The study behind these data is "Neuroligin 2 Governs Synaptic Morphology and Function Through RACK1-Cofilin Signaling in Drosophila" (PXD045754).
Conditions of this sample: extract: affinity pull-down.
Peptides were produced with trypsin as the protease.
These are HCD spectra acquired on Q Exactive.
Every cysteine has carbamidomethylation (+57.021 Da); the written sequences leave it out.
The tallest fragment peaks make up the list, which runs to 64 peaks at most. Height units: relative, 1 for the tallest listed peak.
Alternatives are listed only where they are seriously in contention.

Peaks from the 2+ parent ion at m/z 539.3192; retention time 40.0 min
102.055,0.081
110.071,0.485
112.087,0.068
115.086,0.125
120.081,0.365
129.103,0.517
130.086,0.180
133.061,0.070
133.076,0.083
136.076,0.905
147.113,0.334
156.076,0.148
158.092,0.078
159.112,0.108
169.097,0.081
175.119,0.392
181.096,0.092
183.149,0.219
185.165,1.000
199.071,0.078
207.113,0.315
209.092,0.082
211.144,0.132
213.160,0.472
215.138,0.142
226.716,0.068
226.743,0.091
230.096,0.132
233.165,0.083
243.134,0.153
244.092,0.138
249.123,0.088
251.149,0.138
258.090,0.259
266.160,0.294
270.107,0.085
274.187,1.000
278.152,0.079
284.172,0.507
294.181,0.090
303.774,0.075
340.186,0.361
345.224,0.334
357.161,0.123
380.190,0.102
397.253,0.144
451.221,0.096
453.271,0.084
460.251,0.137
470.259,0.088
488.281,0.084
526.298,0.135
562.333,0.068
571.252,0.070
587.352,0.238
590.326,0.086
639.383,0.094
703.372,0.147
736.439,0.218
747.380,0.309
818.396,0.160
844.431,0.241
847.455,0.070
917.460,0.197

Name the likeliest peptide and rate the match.
VLEPIEIHK [very high]

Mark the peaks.
- 102.055: imm. E
- 110.071: imm. H
- 129.103: y1-H2O
- 130.086: y1-NH3
- 147.113: y1
- 185.165: a2
- 213.160: b2
- 266.160: y2-H2O
- 284.172: y2
- 340.186: int(LEP)
- 380.190: int(EIH)
- 397.253: y3
- 453.271: int(LEPI)
- 526.298: y4
- 590.326: int(PIEIH)
- 639.383: y5
- 736.439: y6
Looks chimeric with: AYPCVVDVR, 2+, precursor 539.77. Ions: y1 175.119, y2 274.187, y4 488.281, y5 587.352, y6 747.380, y7 844.431